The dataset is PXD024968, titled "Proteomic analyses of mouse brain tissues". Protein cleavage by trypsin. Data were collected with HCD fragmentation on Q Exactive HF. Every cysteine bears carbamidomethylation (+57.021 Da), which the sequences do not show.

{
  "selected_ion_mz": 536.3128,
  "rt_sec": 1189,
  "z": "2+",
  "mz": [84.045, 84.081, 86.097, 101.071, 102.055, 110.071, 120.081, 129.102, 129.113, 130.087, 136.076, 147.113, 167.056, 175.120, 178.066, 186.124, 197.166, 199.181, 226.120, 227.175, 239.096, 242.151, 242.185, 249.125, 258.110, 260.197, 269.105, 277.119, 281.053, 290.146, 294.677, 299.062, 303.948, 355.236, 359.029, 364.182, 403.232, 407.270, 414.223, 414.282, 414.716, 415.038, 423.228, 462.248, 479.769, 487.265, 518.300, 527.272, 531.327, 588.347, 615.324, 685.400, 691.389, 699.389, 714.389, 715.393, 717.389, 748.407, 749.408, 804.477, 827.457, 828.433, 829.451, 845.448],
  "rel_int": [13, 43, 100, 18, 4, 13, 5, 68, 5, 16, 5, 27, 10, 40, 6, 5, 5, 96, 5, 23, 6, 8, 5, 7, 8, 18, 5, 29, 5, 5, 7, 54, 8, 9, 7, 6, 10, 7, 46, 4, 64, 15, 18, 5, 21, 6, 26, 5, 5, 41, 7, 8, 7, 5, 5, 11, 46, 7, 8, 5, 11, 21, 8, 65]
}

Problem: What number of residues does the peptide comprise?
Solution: Its length is 9 residues.

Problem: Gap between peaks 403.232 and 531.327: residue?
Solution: Gap 128.095: lysine (K), residue mass 128.095.

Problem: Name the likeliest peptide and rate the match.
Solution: LIQEGKLDR (confidence 0.99)

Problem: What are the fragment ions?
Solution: y1 175.120; y2 290.146; y3 403.232; y4 531.327; y5 588.347; y5++ 294.677; y6 717.389; y7 845.448; y7++ 423.228; y8++ 479.769; b2 227.175; b3 355.236; y6-H2O 699.389; y7-NH3 828.433; y7-H2O++ 414.223; y7-NH3++ 414.716; a2 199.181; internal GK 186.124; internal IQ 242.151; internal KL 242.185; internal QE 258.110; imm(E-H2O) 84.045; imm(K-NH3) 84.081; imm(L/I) 86.097; imm(Q) 101.071; imm(E) 102.055; imm(R) 129.113

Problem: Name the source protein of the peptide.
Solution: NADH dehydrogenase [ubiquinone] 1 beta subcomplex subunit 4 (Ndufb4, Q9CQC7), residues 115 to 123.

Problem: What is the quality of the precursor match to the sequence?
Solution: The calculated m/z equals 536.3115; accordingly, the error equals +2.5 ppm.

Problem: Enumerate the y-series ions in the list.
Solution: y1, y2, y3, y4, y5, y6, y7 and y8.